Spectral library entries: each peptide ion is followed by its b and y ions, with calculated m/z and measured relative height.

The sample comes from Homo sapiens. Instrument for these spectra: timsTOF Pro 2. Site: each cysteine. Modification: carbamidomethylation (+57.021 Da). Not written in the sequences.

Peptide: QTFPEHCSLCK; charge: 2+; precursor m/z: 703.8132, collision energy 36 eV
x 307.143, y 88, ion y2
x 420.228, y 75, ion y3
x 507.260, y 75, ion y4
x 667.290, y 74, ion y5
x 804.349, y 63, ion y6
x 933.392, y 58, ion y7
x 1030.444, y 32, ion y8
x 1177.513, y 100, ion y9

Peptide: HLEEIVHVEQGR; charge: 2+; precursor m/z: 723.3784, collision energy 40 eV
x 251.150, y 61, ion b2
x 360.199, y 51, ion y3
x 380.193, y 39, ion b3
x 489.242, y 91, ion y4
x 509.235, y 90, ion b4
x 588.310, y 54, ion y5
x 622.320, y 46, ion b5
x 721.388, y 100, ion b6
x 725.369, y 49, ion y6
x 824.437, y 79, ion y7
x 858.447, y 82, ion b7
x 937.521, y 35, ion y8
x 957.515, y 42, ion b8
x 1066.564, y 33, ion y9
x 1195.607, y 80, ion y10
x 1308.691, y 22, ion y11

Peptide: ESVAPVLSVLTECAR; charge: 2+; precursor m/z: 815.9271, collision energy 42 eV
x 316.150, y 55, ion b3
x 387.187, y 49, ion b4
x 406.187, y 26, ion y3
x 484.240, y 31, ion b5
x 535.229, y 54, ion y4
x 583.309, y 18, ion b6
x 636.277, y 44, ion y5
x 696.393, y 12, ion b7
x 749.361, y 57, ion y6
x 783.425, y 13, ion b8
x 848.429, y 19, ion y7
x 882.493, y 7, ion b9
x 935.461, y 100, ion y8
x 995.577, y 13, ion b10
x 1048.546, y 52, ion y9
x 1147.614, y 27, ion y10
x 1244.667, y 46, ion y11
x 1315.704, y 11, ion y12
x 1414.772, y 22, ion y13

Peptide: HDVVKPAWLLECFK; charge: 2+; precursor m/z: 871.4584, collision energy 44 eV
x 352.162, y 100, ion b3
x 451.230, y 51, ion b4
x 454.212, y 43, ion y3
x 579.325, y 77, ion b5
x 583.254, y 49, ion y4
x 676.378, y 54, ion b6
x 696.339, y 56, ion y5
x 809.423, y 55, ion y6
x 933.494, y 21, ion b8
x 995.502, y 6, ion y7
x 1163.592, y 12, ion y9